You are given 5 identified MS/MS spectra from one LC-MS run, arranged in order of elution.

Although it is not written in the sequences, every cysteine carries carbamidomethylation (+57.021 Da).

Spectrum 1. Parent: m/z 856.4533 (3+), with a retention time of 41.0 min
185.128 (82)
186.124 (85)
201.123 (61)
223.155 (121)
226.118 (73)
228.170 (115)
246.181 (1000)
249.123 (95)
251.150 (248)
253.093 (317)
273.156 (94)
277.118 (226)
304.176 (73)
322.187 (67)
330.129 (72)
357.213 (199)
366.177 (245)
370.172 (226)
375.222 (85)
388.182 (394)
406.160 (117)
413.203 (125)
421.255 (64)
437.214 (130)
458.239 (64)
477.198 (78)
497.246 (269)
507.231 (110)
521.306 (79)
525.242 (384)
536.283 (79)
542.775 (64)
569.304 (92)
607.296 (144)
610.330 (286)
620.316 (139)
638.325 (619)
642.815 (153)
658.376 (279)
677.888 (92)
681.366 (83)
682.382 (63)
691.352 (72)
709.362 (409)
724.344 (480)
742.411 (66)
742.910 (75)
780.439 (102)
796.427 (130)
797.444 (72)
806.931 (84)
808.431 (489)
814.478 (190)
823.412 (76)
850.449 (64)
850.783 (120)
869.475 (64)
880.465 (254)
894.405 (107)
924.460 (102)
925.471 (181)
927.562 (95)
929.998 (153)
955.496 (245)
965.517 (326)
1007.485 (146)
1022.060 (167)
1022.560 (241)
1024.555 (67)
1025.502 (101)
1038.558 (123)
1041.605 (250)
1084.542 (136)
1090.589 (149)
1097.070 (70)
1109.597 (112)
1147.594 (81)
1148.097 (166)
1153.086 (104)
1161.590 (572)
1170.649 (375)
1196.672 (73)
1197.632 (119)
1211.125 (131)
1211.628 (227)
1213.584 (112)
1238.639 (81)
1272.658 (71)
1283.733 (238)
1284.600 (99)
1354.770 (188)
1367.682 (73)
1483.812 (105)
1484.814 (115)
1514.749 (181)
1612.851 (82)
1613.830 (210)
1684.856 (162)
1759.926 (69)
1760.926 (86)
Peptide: SGKDHLAVFEEALENIRPSVEVK
Certainty: 0.99
Molecular formula: C113H183N31O37
Theoretical neutral mass: 2566.3391 Da
Neutral mass: 2566.338 Da
Peaks accounted for: y2 = 246.181 | y3 = 375.222 | y6 = 658.376 | y7 = 814.478 | y8 = 927.562 | y9 = 1041.605 | y9(2+) = 521.306 | y10 = 1170.649 | y11 = 1283.733 | y12 = 1354.770 | y12(2+) = 677.888 | y13 = 1483.812 | y13(2+) = 742.411 | y14 = 1612.851 | y14(2+) = 806.931 | y15 = 1759.926 | y15(2+) = 880.465 | y16(2+) = 929.998 | y17(2+) = 965.517 | y18(2+) = 1022.060 | y19(2+) = 1090.589 | y20(2+) = 1148.097 | b3 = 273.156 | b4 = 388.182 | b5 = 525.242 | b6 = 638.325 | b7 = 709.362 | b8 = 808.431 | b9 = 955.496 | b10 = 1084.542 | b10(2+) = 542.775 | b11 = 1213.584 | b11(2+) = 607.296 | b12(2+) = 642.815 | b20(2+) = 1097.070 | b21(2+) = 1161.590 | b22(2+) = 1211.125 | y2-H2O = 228.170 | y3-H2O = 357.213 | y7-NH3 = 797.444 | b4-H2O = 370.172 | b5-H2O = 507.231 | b6-H2O = 620.316 | b7-H2O = 691.352 | b21-NH3(2+) = 1153.086 | a5 = 497.246 | a6 = 610.330 | a7 = 681.366 | a8 = 780.439 | precursor-H2O(3+) = 850.449 | precursor-NH3(3+) = 850.783 | int LA = 185.128 | int GK = 186.124 | int HL-CO = 223.155 | int FE-CO = 249.123 | int HL = 251.150 | int DH = 253.093 | int FE = 277.118 | int HLA = 322.187 | int EEA = 330.129 | int DHL = 366.177 | int FEE = 406.160 | int PSVE = 413.203 | int HLAV = 421.255 | int DHLA = 437.214 | int FEEA = 477.198 | y13(2+) isotope = 742.910 | y18(2+) isotope = 1022.560 | b22(2+) isotope = 1211.628 | y13 isotope = 1484.814 | y15 isotope = 1760.926

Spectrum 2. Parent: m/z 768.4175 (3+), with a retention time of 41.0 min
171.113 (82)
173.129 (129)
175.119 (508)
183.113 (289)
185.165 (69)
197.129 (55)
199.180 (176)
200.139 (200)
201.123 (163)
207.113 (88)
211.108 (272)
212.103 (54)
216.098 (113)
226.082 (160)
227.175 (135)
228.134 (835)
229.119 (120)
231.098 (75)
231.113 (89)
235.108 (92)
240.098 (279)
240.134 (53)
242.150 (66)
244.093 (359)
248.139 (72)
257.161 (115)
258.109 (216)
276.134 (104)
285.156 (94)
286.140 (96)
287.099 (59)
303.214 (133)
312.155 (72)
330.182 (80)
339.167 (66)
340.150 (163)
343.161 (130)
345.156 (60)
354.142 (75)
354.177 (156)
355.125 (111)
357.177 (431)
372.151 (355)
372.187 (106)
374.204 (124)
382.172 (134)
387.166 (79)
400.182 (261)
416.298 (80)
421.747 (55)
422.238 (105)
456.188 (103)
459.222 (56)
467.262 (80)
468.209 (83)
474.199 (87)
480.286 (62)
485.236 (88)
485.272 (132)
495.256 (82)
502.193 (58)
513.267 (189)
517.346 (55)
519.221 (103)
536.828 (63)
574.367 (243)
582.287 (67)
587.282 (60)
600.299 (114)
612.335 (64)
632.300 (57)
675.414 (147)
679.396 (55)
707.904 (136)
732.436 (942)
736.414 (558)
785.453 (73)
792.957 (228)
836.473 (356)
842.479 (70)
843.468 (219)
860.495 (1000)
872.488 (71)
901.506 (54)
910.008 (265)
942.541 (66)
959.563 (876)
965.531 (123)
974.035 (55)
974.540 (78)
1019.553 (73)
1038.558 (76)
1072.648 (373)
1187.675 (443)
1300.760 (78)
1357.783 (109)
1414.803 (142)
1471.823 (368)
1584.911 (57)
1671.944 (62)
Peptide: INEQFSLGGGLDIVQGTGTLKR
Certainty: 0.99
Molecular formula: C100H167N29O33
Theoretical neutral mass: 2302.2281 Da
Neutral mass: 2302.231 Da
Peaks accounted for: y1 = 175.119 | y2 = 303.214 | y3 = 416.298 | y4 = 517.346 | y5 = 574.367 | y6 = 675.414 | y7 = 732.436 | y8 = 860.495 | y9 = 959.563 | y9(2+) = 480.286 | y10 = 1072.648 | y10(2+) = 536.828 | y11 = 1187.675 | y12 = 1300.760 | y13 = 1357.783 | y13(2+) = 679.396 | y14 = 1414.803 | y14(2+) = 707.904 | y15 = 1471.823 | y15(2+) = 736.414 | y16 = 1584.911 | y16(2+) = 792.957 | y17 = 1671.944 | y17(2+) = 836.473 | y18(2+) = 910.008 | y19(2+) = 974.035 | y20(2+) = 1038.558 | b2 = 228.134 | b3 = 357.177 | b4 = 485.236 | b5 = 632.300 | y8-H2O = 842.479 | y8-NH3 = 843.468 | y8-H2O(2+) = 421.747 | y8-NH3(2+) = 422.238 | y9-NH3 = 942.541 | y19-NH3(2+) = 965.531 | b2-NH3 = 211.108 | b3-H2O = 339.167 | b3-NH3 = 340.150 | b4-NH3 = 468.209 | a2 = 200.139 | int LG = 171.113 | int SL-CO = 173.129 | int SL-H2O = 183.113 | int SL = 201.123 | int FS-CO = 207.113 | int GTG = 216.098 | int NE-H2O = 226.082 | int LD = 229.119 | int FS = 235.108 | int EQ-H2O = 240.098 | int NE = 244.093 | int QF-CO = 248.139 | int EQ = 258.109 | int QF = 276.134 | int VQG = 285.156 | int GLD = 286.140 | int GGLD = 343.161 | int NEQ-H2O = 354.142 | int NEQ = 372.151 | int NEQF = 519.221 | y19(2+) isotope = 974.540

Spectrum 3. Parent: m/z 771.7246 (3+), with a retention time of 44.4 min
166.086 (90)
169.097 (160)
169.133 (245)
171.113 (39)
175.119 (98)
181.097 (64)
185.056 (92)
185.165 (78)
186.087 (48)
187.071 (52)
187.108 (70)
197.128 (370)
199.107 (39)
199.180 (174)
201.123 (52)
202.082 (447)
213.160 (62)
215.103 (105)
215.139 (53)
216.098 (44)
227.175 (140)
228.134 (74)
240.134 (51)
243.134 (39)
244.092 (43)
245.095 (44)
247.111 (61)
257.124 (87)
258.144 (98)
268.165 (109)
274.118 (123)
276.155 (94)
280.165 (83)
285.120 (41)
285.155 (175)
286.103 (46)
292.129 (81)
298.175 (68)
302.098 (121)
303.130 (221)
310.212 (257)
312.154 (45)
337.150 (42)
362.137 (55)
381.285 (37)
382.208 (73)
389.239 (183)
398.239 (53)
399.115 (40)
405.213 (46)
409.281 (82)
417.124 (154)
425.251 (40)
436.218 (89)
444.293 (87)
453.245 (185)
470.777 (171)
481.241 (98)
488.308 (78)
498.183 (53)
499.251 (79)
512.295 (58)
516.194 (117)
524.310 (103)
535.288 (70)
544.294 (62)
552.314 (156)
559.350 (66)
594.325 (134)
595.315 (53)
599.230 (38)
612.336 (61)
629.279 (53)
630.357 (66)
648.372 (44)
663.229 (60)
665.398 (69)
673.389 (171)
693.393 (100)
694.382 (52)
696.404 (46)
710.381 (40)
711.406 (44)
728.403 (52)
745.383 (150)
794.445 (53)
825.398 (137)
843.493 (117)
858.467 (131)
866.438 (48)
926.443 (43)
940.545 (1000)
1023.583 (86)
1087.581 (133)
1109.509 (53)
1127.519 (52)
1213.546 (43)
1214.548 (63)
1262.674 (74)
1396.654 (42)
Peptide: SNTPVIVDGEDVM[+15.9949]PAVNAVLEK
Certainty: 0.99
Molecular formula: C99H165N25O36S
Theoretical neutral mass: 2312.1570 Da
Neutral mass: 2312.152 Da
Peaks accounted for: y2 = 276.155 | y3 = 389.239 | y4 = 488.308 | y5 = 559.350 | y6 = 673.389 | y8 = 843.493 | y9 = 940.545 | y9(2+) = 470.777 | y10 = 1087.581 | y10(2+) = 544.294 | b2 = 202.082 | b3 = 303.130 | b5 = 499.251 | b6 = 612.336 | b7 = 711.406 | b11 = 1127.519 | y2-H2O = 258.144 | y10-CH4SO = 1023.583 | y10-CH4SO(2+) = 512.295 | y10-H2O(2+) = 535.288 | b2-NH3 = 185.056 | b3-H2O = 285.120 | b3-NH3 = 286.103 | b5-H2O = 481.241 | b6-H2O = 594.325 | b7-H2O = 693.393 | b7-NH3 = 694.382 | b11-H2O = 1109.509 | int PAV = 268.165 | int TPV-H2O = 280.165 | int AVN = 285.155 | int TPV = 298.175 | int DGE = 302.098 | int PVI = 310.212 | int DVM[+15.9949] = 362.137 | int PAVN = 382.208 | int NAVL = 398.239 | int PVIV = 409.281 | int DGED = 417.124 | int PAVNA = 453.245 | int PVIVD = 524.310 | int PAVNAV = 552.314

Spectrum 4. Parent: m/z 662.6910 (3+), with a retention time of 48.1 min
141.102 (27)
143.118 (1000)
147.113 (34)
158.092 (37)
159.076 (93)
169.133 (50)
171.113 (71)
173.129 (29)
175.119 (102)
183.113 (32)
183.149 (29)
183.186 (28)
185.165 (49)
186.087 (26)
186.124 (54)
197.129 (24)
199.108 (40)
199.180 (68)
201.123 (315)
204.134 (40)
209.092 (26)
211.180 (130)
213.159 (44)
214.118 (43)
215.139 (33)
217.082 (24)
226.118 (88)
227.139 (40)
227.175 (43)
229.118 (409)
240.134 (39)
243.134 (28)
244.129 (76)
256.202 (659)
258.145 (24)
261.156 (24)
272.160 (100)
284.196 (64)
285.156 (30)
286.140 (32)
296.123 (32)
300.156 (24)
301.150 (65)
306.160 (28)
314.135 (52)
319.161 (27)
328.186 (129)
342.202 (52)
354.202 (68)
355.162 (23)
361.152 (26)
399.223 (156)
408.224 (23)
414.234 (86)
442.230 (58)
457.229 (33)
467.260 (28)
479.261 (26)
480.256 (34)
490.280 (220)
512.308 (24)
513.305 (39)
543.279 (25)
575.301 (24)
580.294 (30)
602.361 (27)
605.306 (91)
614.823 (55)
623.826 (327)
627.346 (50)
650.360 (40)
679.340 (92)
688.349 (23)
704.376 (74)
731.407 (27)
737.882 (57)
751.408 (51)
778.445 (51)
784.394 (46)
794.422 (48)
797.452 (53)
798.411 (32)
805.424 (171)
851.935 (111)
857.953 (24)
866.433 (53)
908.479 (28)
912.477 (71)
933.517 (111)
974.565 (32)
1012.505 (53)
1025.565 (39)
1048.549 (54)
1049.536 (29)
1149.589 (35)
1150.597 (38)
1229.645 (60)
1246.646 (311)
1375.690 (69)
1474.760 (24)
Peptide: VDARDVAGIDPVSLVAFNK
Certainty: 0.90
Molecular formula: C88H144N24O28
Theoretical neutral mass: 1985.0582 Da
Neutral mass: 1985.051 Da
Peaks accounted for: y1 = 147.113 | y2 = 261.156 | y3 = 408.224 | y4 = 479.261 | y4(2+) = 240.134 | y7 = 778.445 | y9 = 974.565 | b3 = 286.140 | b8 = 784.394 | b10 = 1012.505 | y2-NH3 = 244.129 | a3 = 258.145

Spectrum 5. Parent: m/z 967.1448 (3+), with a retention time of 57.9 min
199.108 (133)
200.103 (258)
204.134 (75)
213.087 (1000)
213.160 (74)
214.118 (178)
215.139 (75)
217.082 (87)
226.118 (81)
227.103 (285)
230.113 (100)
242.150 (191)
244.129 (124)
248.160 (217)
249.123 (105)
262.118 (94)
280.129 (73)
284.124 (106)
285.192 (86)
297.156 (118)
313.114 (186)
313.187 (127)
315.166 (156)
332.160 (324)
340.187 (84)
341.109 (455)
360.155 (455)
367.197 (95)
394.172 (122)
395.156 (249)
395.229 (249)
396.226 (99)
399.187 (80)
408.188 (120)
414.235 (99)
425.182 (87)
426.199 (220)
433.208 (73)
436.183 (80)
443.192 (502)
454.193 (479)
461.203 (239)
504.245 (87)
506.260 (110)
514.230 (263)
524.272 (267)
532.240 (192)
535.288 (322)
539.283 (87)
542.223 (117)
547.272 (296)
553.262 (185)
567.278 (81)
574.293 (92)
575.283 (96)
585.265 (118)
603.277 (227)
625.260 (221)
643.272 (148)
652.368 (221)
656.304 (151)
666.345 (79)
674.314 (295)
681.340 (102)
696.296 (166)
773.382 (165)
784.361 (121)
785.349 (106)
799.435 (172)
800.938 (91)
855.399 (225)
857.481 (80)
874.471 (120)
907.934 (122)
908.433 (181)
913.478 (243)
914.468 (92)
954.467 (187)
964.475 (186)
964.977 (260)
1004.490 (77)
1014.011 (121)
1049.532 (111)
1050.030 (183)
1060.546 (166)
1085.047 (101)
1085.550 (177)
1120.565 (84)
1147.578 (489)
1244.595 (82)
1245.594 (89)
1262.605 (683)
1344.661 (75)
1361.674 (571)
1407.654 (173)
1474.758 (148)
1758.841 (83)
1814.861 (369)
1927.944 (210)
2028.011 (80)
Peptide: [-17.0265]-QAPDFTAAAVLGNGEIVDSFNFKEFTK
Certainty: 0.99
Molecular formula: C133H195N31O42
Theoretical neutral mass: 2898.4076 Da
Neutral mass: 2898.413 Da
Peaks accounted for: y2 = 248.160 | y3 = 395.229 | y4 = 524.272 | y5 = 652.368 | y6 = 799.435 | y7 = 913.478 | y8 = 1060.546 | y9 = 1147.578 | y9(2+) = 574.293 | y10 = 1262.605 | y11 = 1361.674 | y11(2+) = 681.340 | y12 = 1474.758 | b3 = 280.129 | b4 = 395.156 | b5 = 542.223 | b6 = 643.272 | b8 = 785.349 | y4-H2O = 506.260 | y10-H2O = 1244.595 | y16-NH3 = 1814.861 | y16-NH3(2+) = 907.934 | y17-NH3 = 1927.944 | y17-NH3(2+) = 964.475 | y18-NH3(2+) = 1014.011 | y19-NH3(2+) = 1049.532 | y20-NH3(2+) = 1085.047 | y21-NH3(2+) = 1120.565 | b3-H2O = 262.118 | b6-H2O = 625.260 | b7-H2O = 696.296 | b15-H2O = 1407.654 | a5 = 514.230 | int AAA = 214.118 | int TAA-H2O = 226.118 | int AAV = 242.150 | int TAA = 244.129 | int APD = 284.124 | int AAAV = 313.187 | int TAAA = 315.166 | int PDF = 360.155 | int PDFT = 461.203 | int PDFTA = 532.240 | int PDFTAA = 603.277 | y16-NH3(2+) isotope = 908.433 | y17-NH3(2+) isotope = 964.977 | y19-NH3(2+) isotope = 1050.030 | y20-NH3(2+) isotope = 1085.550 | y10-H2O isotope = 1245.594

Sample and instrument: The sample originates from Aliivibrio salmonicida LFI1238. Sample conditions: strain: LFI1238; medium: minimal medium with 1% beta-chitin as sole carbon source; time: mid-exponential phase. The digestion used trypsin. The fragmentation method was HCD, and the measurements were made on Q Exactive.